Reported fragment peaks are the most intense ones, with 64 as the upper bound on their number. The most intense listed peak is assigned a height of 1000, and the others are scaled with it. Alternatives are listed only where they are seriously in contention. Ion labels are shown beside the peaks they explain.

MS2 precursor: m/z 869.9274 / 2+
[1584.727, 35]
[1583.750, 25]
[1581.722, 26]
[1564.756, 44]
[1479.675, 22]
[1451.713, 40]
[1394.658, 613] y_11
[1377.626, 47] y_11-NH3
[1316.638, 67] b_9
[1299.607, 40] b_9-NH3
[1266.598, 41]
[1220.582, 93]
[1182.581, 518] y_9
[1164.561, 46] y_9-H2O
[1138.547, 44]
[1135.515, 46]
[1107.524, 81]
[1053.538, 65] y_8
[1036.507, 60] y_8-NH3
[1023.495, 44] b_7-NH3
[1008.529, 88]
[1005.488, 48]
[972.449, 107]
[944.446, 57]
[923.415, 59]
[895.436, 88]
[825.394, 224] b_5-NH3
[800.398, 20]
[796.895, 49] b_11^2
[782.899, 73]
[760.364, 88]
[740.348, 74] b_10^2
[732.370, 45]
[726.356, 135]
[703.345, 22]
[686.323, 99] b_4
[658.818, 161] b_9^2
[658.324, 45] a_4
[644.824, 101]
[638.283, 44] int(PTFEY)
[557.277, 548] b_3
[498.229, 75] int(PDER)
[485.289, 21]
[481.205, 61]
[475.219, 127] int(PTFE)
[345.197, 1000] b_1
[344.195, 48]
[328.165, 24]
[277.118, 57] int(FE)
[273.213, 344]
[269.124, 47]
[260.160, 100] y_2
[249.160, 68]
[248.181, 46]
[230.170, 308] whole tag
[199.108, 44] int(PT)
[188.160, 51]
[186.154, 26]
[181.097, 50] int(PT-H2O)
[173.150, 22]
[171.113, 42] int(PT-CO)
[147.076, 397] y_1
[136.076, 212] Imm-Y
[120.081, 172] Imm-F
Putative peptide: [TMT6plex]-DPDERPTFEYIQ - 0.99
Molecular formula: C75[13C]4H116N17[15N]O26
Precursor mass error: -0.6 ppm
Share of listed intensity explained: 71%
Bonds covered: 6 of 11
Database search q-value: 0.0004
Protein's organism: Homo sapiens

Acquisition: Sample source (organism): Homo sapiens. The proteins were cleaved with trypsin.